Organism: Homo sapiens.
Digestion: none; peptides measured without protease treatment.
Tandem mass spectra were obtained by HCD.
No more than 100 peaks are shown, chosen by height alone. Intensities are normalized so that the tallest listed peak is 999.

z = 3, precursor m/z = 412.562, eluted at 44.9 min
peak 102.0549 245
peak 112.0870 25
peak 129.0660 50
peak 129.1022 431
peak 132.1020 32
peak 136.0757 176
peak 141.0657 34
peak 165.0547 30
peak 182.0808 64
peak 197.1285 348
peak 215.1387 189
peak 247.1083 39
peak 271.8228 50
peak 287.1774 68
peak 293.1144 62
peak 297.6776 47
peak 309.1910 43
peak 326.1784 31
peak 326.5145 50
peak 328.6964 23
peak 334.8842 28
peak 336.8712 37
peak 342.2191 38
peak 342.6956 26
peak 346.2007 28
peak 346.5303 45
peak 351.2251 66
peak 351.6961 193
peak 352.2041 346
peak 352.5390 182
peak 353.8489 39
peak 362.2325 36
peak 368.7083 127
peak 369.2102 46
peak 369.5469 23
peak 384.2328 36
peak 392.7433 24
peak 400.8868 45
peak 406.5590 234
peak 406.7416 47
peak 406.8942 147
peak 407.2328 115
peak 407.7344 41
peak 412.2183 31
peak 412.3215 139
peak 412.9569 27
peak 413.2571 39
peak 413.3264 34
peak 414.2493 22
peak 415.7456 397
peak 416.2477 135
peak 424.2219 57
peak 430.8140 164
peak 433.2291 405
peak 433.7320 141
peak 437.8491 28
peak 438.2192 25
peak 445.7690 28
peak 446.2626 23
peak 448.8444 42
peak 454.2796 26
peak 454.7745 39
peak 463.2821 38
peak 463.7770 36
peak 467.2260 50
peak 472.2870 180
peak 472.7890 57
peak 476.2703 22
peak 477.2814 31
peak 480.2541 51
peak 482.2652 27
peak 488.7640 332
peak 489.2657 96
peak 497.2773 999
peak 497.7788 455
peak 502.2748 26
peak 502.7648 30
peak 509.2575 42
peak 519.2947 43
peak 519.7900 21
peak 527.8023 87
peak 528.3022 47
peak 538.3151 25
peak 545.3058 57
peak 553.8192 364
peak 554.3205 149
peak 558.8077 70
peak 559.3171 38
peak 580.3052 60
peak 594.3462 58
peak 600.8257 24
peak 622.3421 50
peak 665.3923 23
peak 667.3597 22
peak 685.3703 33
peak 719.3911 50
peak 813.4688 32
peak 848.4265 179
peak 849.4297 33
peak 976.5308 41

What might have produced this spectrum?
ELKERIREY, almost certain

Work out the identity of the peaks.
182.0808 -> y1 +Y, 467.2260 -> y3 +RE, 580.3052 -> y4 +I, 368.7083 -> y5 2+ +R, 433.2291 -> y6 2+ +E, 497.2773 -> y7 2+ +K, 553.8192 -> y8 2+ +L, 369.5469 -> y8 3+, 463.2821 -> b7 2+, 527.8023 -> b8 2+ +E, 293.1144 -> y2-H2O, 848.4265 -> y6-NH3, 424.2219 -> y6-H2O 2+, 488.7640 -> y7-NH3 2+, 545.3058 -> y8-NH3 2+, 482.2652 -> b4-H2O, 454.2796 -> b7-H2O 2+, 519.2947 -> b8-NH3 2+, 102.0549 -> a1, 215.1387 -> a2, 406.5590 -> p-H2O 3+, 112.0870 -> immonium R-NH3, 136.0757 -> immonium Y, 369.2102 -> y5 2+ iso1, 406.8942 -> p-H2O 3+ iso1, 407.2328 -> p-H2O 3+ iso2, 433.7320 -> y6 2+ iso1, 489.2657 -> y7-NH3 2+ iso1, 497.7788 -> y7 2+ iso1, 528.3022 -> b8 2+ iso1, 554.3205 -> y8 2+ iso1, 849.4297 -> y6-NH3 iso1